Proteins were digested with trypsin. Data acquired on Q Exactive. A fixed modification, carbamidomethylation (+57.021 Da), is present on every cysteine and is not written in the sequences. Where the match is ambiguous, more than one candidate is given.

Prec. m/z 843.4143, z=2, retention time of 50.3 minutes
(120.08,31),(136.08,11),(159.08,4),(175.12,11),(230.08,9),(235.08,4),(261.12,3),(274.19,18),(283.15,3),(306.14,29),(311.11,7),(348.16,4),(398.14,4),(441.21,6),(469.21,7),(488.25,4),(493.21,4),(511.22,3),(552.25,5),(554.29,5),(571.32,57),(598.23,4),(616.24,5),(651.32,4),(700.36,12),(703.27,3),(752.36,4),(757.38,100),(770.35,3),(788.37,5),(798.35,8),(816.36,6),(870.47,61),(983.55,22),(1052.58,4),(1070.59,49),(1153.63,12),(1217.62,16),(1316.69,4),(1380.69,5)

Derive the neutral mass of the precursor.
By the relation M = (m/z − 1.00728) × 2, M is 1684.814 Da.

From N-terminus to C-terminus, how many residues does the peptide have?
The peptide has 15 residues.

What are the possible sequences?
TGFYM(+15.99)SLIGEPAEVR
Match probability: 0.99

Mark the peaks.
175.12 (y(1)), 274.19 (y(2)), 571.32 (y(5)), 700.36 (y(6)), 757.38 (y(7)), 870.47 (y(8)), 983.55 (y(9)), 1070.59 (y(10)), 1217.62 (y(11)), 1380.69 (y(12)), 159.08 (b(2)), 306.14 (b(3)), 469.21 (b(4)), 616.24 (b(5)), 703.27 (b(6)), 816.36 (b(7)), 554.29 (y(5)-NH3), 1052.58 (y(10)-H2O), 1153.63 (y(11)-CH4SO), 1316.69 (y(12)-CH4SO), 552.25 (b(5)-CH4SO), 598.23 (b(5)-H2O), 752.36 (b(7)-CH4SO), 798.35 (b(7)-H2O), 441.21 (a(4)), 788.37 (a(7)), 235.08 (int. M(+15.99)S), 311.11 (int. YM(+15.99)), 348.16 (int. M(+15.99)SL), 398.14 (int. YM(+15.99)S), 511.22 (int. YM(+15.99)SL), 120.08 (immonium F), 136.08 (immonium Y)

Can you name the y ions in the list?
y1, y2, y5, y6, y7, y8, y9, y10, y11 and y12.